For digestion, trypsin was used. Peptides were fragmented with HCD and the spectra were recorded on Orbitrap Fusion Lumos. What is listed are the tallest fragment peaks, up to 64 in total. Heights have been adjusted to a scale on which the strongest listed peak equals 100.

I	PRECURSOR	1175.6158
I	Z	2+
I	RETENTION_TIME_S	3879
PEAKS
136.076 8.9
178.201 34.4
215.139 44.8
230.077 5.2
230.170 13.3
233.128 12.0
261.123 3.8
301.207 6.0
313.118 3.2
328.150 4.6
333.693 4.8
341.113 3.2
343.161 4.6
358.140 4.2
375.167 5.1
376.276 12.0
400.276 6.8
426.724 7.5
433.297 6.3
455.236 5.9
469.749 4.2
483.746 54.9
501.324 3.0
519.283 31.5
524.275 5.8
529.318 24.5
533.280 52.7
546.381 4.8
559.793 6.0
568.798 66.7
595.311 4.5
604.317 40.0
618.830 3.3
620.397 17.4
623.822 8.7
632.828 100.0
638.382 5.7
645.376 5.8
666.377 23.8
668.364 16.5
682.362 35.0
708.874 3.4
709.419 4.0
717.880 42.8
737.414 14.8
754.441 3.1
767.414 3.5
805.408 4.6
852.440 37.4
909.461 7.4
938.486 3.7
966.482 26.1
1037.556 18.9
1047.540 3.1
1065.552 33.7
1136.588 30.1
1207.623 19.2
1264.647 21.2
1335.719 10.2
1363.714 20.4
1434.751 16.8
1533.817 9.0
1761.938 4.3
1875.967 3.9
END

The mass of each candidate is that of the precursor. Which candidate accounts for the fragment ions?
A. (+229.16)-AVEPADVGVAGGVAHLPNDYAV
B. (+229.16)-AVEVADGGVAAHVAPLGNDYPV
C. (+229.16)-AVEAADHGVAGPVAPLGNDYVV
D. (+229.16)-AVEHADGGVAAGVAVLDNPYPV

(+229.16)-AVEHADGGVAAGVAVLDNPYPV, choice D. Ion types: b and y; matched: 3 for A, 4 for B, 5 for C and 24 for D.

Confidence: confident
Explained peaks: 136.076 (Imm-Y), 215.139 (y2), 230.077 (int DN), 230.170 (intact tag), 233.128 (int PY-CO), 261.123 (int PY), 301.207 (b1), 343.161 (int LDN), 375.167 (int NPY), 400.276 (b2), 501.324 (a3), 529.318 (b3), 595.311 (b11-H2O^2), 604.317 (b11^2), 623.822 (b12-H2O^2), 632.828 (b12^2), 638.382 (a4), 666.377 (b4), 682.362 (b13^2), 708.874 (b14-H2O^2), 709.419 (a5), 717.880 (b14^2), 737.414 (b5), 767.414 (b15^2), 852.440 (b6), 909.461 (b7), 938.486 (b18^2), 966.482 (b8), 1037.556 (a9), 1047.540 (b9-H2O), 1065.552 (b9), 1136.588 (b10), 1207.623 (b11), 1264.647 (b12), 1335.719 (a13), 1363.714 (b13), 1434.751 (b14), 1533.817 (b15), 1761.938 (b17), 1875.967 (b18)